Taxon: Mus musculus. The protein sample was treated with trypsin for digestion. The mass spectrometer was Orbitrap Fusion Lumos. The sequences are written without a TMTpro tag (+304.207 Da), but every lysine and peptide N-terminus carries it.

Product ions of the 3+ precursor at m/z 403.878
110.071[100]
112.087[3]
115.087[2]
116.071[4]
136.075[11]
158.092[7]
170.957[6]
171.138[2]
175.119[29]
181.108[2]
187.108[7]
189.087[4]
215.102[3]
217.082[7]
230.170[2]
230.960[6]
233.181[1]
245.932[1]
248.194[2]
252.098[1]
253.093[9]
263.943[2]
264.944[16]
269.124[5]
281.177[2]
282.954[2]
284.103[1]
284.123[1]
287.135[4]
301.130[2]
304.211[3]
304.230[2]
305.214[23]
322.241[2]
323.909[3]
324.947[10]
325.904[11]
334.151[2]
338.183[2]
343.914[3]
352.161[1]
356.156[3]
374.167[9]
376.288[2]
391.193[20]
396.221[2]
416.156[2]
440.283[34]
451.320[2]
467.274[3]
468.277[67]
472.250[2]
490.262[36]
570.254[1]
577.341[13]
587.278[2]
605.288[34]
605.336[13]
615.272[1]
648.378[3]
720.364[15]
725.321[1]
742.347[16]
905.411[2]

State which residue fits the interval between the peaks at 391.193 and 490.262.
Delta = 99.069; match: valine (V) (residue mass 99.068).

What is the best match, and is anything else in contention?
YHDVSER
Certainty: confident, 98%

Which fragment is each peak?
| m/z | ion |
|---|---|
| 110.07 | Imm-H |
| 112.09 | Imm-R-17 |
| 136.08 | Imm-Y |
| 158.09 | y1-17 |
| 175.12 | y1 |
| 187.11 | int. VS |
| 189.09 | int. SE-28 |
| 215.10 | int. DV |
| 217.08 | int. SE |
| 253.09 | int. HD |
| 287.14 | y2-17 |
| 305.21 | tag ion |
| 352.16 | int. HDV |
| 374.17 | y3-17 |
| 391.19 | y3 |
| 440.28 | a1 |
| 468.28 | b1 |
| 472.25 | y4-18 |
| 490.26 | y4 |
| 577.34 | a2 |
| 587.28 | y5-18 |
| 605.29 | y5 |
| 605.34 | b2 |
| 720.36 | b3 |
| 725.32 | y6-17 |
| 742.35 | y6 |

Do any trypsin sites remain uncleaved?
Missed cleavages: none.

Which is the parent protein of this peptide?
Phosphatidylinositol-glycan-specific phospholipase D (Gpld1, O70362), residues 80 to 86.

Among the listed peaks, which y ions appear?
y1, y3, y4, y5 and y6.